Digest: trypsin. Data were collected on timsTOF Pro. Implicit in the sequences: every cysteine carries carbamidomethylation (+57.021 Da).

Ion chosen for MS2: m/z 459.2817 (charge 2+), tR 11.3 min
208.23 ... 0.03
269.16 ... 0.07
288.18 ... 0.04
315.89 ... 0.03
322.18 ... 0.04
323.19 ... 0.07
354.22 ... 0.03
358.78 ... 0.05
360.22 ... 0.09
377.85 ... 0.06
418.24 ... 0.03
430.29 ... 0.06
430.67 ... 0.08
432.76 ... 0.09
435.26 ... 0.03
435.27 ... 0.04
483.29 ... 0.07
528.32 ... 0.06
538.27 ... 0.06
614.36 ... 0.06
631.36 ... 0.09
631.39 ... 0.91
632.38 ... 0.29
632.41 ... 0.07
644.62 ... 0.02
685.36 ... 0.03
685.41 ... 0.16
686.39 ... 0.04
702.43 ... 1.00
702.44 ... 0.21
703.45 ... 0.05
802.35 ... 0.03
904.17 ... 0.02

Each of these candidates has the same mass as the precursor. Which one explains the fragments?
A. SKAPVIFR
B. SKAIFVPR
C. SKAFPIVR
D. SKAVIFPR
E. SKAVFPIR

The answer is A. b and y ions matched: 5 for A, 2 for B, 2 for C, 2 for D and 2 for E.

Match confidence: 0.99
Identified fragments:
| m/z | ion |
|---|---|
| 269.16 | b3-H2O |
| 322.18 | y2 |
| 418.24 | y3-NH3 |
| 435.27 | y3 |
| 483.29 | b5 |
| 614.36 | y5-NH3 |
| 631.39 | y5 |
| 685.41 | y6-NH3 |
| 702.43 | y6 |